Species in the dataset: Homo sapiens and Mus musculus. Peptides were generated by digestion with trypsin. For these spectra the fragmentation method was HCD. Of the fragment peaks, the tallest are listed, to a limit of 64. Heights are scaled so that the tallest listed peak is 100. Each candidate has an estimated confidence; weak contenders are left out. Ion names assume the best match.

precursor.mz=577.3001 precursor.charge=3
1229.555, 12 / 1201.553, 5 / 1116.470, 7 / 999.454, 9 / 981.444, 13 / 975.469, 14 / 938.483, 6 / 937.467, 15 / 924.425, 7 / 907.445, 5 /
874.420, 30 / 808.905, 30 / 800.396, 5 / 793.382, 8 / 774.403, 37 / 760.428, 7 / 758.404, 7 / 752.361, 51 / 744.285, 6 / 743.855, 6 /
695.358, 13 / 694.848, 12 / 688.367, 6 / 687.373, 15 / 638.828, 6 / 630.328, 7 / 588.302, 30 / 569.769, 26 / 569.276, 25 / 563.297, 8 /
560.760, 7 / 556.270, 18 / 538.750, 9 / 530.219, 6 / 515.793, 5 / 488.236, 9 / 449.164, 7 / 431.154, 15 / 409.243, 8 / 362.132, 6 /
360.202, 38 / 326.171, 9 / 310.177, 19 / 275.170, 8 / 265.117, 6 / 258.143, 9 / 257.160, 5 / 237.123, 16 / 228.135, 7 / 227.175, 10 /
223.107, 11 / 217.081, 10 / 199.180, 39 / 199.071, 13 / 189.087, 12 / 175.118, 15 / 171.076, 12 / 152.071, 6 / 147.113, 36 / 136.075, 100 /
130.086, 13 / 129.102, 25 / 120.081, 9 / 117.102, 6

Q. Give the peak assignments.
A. y1+ = 147.113 | y2+ = 275.170 | y6+ = 760.428 | y8++ = 515.793 | y10++ = 630.328 | y11++ = 694.848 | y12++ = 752.361 | y13++ = 808.905 | b2+ = 227.175 | y1-H2O+ = 129.102 | y1-NH3+ = 130.086 | y2-H2O+ = 257.160 | y2-NH3+ = 258.143 | y12-NH3++ = 743.855 | y13-NH3++ = 800.396 | a2+ = 199.180 | F immonium = 120.081

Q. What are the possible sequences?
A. ILDENDNRPQFLQK (secure)

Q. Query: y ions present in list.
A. y1, y2, y6, y8, y10, y11, y12 and y13.

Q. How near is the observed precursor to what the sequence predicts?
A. Calculated m/z 577.3004 implies an error of -0.6 ppm.

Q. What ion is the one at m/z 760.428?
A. Identity of m/z 760.428: y6+ - the last 6 residues (PQFLQK), charge 1+.

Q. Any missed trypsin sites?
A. It has none.